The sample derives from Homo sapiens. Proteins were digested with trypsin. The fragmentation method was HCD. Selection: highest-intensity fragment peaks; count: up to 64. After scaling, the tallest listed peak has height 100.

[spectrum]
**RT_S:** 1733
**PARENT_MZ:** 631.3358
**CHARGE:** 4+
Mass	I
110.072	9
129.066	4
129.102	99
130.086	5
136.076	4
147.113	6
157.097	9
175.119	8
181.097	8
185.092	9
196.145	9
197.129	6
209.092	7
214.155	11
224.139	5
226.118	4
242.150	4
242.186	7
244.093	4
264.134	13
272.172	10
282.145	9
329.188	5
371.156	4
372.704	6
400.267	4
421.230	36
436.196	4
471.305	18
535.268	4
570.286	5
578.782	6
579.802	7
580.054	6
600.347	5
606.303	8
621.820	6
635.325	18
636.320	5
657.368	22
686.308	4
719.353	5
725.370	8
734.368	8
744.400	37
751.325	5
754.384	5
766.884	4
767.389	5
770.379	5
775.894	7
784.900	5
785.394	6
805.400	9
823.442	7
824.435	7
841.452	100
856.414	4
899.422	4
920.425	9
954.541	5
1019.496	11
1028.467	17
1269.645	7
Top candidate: IKGDAVGRVDEEPTTLPSGEAKPR 98%
PTMs: none
Formula: C107H180N32O38
Calculated monoisotopic mass: 2521.3136 Da
Error: +0.2 ppm
Intensity explained: 64%
Source protein: WASH complex subunit 2A (WASHC2A, Q641Q2)
Organism: Homo sapiens
Peak identities:
mz,ion
175.12,y1
272.17,y2
400.27,y3
471.31,y4
600.35,y5
657.37,y6
329.19,y6++
744.40,y7
372.70,y7++
841.45,y8
421.23,y8++
954.54,y9
242.19,b2
1269.65,b12
635.33,b12++
784.90,b15++
823.44,y8-H2O
725.37,b14-H2O++
775.89,b15-H2O++
129.10,internal VG-CO
157.10,internal VG
185.09,internal PS
244.09,internal GDA
371.16,internal PSGE
570.29,internal PSGEAK
785.39,b15++ M+1